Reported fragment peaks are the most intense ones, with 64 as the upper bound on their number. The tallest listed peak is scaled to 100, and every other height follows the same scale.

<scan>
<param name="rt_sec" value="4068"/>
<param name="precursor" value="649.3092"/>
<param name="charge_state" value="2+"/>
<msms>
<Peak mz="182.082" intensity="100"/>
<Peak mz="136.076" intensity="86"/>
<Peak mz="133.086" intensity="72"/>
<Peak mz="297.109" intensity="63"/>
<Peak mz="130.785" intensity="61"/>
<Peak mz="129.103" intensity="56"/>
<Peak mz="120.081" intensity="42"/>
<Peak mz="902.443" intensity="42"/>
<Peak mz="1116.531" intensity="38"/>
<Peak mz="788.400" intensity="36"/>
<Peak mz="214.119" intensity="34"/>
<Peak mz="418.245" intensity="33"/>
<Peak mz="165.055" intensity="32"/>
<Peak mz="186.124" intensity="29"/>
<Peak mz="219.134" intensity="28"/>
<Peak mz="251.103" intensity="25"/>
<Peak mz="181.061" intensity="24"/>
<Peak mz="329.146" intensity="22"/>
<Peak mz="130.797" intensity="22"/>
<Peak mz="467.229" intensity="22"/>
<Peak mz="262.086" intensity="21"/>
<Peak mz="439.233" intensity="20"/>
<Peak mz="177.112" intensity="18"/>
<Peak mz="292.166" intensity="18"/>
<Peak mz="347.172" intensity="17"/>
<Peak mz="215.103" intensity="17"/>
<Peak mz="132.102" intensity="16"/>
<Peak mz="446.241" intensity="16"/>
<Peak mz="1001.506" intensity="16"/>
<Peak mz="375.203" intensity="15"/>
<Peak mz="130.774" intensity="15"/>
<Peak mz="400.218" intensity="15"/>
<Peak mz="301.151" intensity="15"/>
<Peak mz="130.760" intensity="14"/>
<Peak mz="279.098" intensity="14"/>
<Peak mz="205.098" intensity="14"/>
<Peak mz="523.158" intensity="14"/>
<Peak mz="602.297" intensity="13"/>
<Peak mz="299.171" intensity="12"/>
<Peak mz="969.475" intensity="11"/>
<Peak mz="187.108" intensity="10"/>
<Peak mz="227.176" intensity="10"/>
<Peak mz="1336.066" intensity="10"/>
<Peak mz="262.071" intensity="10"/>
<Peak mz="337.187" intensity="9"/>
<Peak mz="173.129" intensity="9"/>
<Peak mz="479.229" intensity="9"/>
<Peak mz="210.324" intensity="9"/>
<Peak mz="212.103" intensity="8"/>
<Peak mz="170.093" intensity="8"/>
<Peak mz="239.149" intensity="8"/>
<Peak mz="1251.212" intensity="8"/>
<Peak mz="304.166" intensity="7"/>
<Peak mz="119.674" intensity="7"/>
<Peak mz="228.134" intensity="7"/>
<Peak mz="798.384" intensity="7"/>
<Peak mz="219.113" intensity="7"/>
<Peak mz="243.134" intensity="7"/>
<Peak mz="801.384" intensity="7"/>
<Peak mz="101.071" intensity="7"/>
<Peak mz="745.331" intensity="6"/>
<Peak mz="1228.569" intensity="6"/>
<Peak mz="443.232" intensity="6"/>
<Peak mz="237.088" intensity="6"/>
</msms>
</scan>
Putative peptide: YKFYSVNVDY
Match confidence: high, 99%
Mods: none
Molecular formula: C63H84N12O18
Theoretical neutral mass: 1296.6027 Da
Bond coverage: 7 of 9
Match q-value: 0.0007
Protein: Cytochrome c oxidase subunit NDUFA4 (NDUFA4, O00483)
Position in protein: 62-71
Stretches of unproven order: Y1-K2, S5-V6
Peaks accounted for: {"120.081": "F immonium", "136.076": "Y immonium", "182.082": "y1", "279.098": "y2-18", "292.166": "b2", "297.109": "y2", "301.151": "internal SVN", "329.146": "internal NVD", "400.218": "internal SVNV", "439.233": "b3", "602.297": "b4", "788.400": "b6", "902.443": "b7", "1001.506": "b8", "1116.531": "b9"}

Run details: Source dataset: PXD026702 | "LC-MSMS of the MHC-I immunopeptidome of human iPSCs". The origin of the sample is Homo sapiens. The study profiles MHC class I-presented peptides of human induced pluripotent stem cells to find pluripotency-associated peptides that could serve as shared tumor-specific antigens. Three iPSC lines were analysed either untreated or after interferon gamma treatment to raise MHC-I levels, each in two technical injections. The experiment did not involve protease digestion of the sample. These spectra were measured on Q Exactive HF.